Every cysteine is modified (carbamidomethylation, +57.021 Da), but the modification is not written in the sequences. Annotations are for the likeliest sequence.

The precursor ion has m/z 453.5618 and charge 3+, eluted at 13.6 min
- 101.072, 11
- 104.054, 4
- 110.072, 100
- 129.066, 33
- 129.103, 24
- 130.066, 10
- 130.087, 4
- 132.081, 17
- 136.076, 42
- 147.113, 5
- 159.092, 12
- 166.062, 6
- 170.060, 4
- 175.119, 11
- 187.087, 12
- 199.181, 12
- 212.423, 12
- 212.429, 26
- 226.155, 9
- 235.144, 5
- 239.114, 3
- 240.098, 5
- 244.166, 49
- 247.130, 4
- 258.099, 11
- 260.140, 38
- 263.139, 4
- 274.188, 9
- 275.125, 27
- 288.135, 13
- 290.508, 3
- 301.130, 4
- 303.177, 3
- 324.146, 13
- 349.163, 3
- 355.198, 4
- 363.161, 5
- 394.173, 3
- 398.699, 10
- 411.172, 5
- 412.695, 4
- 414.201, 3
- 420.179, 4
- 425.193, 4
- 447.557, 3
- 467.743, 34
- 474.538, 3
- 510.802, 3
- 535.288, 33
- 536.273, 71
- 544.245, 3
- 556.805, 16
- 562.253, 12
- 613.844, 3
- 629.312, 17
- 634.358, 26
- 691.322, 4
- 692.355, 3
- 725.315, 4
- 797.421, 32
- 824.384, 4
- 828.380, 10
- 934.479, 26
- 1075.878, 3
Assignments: y(1) +K 147.113, y(2) +P 244.166, y(4) +YQ 535.288, y(5) +V 634.358, y(6) +Y 797.421, y(7) +H 934.479, y(7)++ 467.743, y(8)++ +H 536.273, y(9)++ +W 629.312, b(2) +TW 288.135, b(3) +H 425.193, b(4) +H 562.253, b(5) +Y 725.315, b(5)++ 363.161, b(6) +V 824.384, b(6)++ 412.695, y(1)-H2O 129.103, y(1)-NH3 130.087, y(2)-H2O 226.155, y(3)-NH3 355.198, b(4)-H2O 544.245, a(2) 260.140, prec-H2O+++ 447.557, YV-CO internal 235.144, HH-CO internal 247.130, YV internal 263.139, HH internal 275.125, HY internal 301.130, WH internal 324.146, imm. Q 101.072, imm. H 110.072, imm. Y 136.076, imm. W 159.092
Top hit: TWHHYVYQPK
Reliability: 99%
Runners-up: none in contention
Modifications: none | Precursor error: +5.0 ppm | Share of listed intensity explained: 72% | Source protein: Zinc finger protein 608 (ZNF608, Q9ULD9) | Position in protein: 1241-1250 | Precursor neutral mass: 1357.664 Da | Residues the ladder does not order: Y7-Q8

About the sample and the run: The sample analysed here came from Homo sapiens. Experimental condition: strain: U2OS; material: cells; method: Q Exactive HF; fraction: F6. Proteolytic enzyme: trypsin. The method of fragmentation was HCD.